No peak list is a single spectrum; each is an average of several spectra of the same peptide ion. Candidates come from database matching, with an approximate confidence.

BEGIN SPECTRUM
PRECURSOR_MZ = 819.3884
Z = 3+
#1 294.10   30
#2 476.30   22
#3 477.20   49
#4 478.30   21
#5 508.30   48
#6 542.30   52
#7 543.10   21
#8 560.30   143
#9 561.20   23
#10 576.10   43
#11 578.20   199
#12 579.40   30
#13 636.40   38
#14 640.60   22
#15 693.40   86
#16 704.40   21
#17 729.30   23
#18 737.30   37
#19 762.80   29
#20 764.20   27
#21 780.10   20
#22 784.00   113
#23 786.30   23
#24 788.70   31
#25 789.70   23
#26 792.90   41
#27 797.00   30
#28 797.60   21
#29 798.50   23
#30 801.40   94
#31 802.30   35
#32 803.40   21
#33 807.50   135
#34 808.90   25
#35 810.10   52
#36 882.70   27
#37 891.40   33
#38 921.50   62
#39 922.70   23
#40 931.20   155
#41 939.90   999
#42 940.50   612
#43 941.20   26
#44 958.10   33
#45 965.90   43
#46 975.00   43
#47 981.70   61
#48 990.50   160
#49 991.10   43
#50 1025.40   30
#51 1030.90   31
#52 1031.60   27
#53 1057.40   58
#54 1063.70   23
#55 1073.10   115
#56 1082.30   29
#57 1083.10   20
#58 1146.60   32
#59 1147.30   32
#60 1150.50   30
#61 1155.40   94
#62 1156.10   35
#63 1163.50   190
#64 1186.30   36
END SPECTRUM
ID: M[+15.9949]TEVTPPC[+57.0215]M[+15.9949]VQTQVEGGATLFK, probability 99%
Formula: C104H170N26O36S3
Explained intensity: 46%
Bond coverage: 10 of 21
Residues whose order the peaks leave open: M1-V4, P7-T12, V14-E15, G17-A18, F21-K22
Fragment ions: 294.10 y2, 477.20 b4, 478.30 b4 13C, 508.30 y4, 560.30 b5-H2O, 561.20 b5-H2O 13C, 578.20 b5, 636.40 y6, 693.40 y7, 704.40 b12²⁺, 891.40 y16²⁺, 921.50 y9, 939.90 y17²⁺ or b17²⁺, 975.00 b18²⁺, 990.50 y18²⁺, 1025.40 b19²⁺, 1073.10 b20-H2O²⁺, 1155.40 y21²⁺ or b21²⁺

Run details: The sample comes from Schizosaccharomyces pombe. The fragmentation method was CID. Fragment tolerance: 0.5 m/z.